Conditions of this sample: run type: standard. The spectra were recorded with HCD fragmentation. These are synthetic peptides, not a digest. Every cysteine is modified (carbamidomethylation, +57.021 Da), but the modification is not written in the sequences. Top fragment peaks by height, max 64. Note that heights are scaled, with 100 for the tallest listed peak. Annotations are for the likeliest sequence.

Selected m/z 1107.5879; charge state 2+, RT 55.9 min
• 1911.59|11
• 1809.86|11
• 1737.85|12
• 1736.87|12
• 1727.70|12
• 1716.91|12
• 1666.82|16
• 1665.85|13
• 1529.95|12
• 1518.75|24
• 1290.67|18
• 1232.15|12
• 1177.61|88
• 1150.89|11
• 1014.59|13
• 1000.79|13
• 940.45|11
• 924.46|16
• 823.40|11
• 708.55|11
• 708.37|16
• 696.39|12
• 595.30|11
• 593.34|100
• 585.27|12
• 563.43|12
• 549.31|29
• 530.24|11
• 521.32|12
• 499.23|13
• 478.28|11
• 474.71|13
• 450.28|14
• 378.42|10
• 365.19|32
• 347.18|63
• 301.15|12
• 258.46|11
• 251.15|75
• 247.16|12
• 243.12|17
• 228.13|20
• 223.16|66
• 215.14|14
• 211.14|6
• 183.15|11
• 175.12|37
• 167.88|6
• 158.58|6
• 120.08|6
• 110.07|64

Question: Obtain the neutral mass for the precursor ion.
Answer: In daltons, 2213.161, from (m/z − 1.00728) × 2.

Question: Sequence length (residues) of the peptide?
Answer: It has 19 residues.

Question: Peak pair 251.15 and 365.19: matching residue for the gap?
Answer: Gap: 114.04 | Match: asparagine (N) | Residue mass: 114.04

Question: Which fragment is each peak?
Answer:
m/z 110.07: immonium H
m/z 120.08: immonium F
m/z 175.12: y1+
m/z 215.14: internal-LT
m/z 223.16: a2+
m/z 228.13: internal-LN
m/z 251.15: b2+
m/z 347.18: b3-H2O+
m/z 365.19: b3+
m/z 450.28: a4+
m/z 478.28: b4+
m/z 521.32: a5+
m/z 549.31: b5+
m/z 585.27: internal-PCIVD
m/z 593.34: y5+
m/z 696.39: b6+
m/z 708.37: y6+
m/z 924.46: b8+
m/z 1177.61: y10+
m/z 1290.67: y11+
m/z 1518.75: y13+
m/z 1665.85: y14+
m/z 1736.87: y15+

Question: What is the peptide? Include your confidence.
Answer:
  HLNLAFNNLPCIVDFGLTR (prob. 90%)